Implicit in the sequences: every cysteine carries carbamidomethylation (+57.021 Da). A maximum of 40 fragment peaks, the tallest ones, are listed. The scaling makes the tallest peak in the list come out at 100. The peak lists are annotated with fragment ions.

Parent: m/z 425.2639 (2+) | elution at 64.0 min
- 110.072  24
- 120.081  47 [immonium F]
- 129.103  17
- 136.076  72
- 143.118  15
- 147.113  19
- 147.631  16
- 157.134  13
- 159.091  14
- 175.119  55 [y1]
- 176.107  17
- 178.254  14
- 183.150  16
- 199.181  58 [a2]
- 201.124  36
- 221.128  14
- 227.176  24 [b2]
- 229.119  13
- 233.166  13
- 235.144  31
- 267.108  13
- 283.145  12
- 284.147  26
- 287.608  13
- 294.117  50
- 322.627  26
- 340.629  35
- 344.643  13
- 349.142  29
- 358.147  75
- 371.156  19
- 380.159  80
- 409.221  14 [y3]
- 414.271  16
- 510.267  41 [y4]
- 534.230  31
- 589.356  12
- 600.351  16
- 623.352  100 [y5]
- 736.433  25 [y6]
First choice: LLLTFSR (very high)
Mods: none
Molecular formula: C40H68N10O10
Theoretical neutral mass: 848.5120 Da
Precursor error: +1.5 ppm
Explained intensity: 31%
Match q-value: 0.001

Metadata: Species sampled: Moorella thermoacetica ATCC 39073. Conditions of this sample: strain: ATCC 39073. Proteins were proteolysed with trypsin. For these measurements the instrument was Orbitrap Fusion Lumos and fragmentation was done by HCD.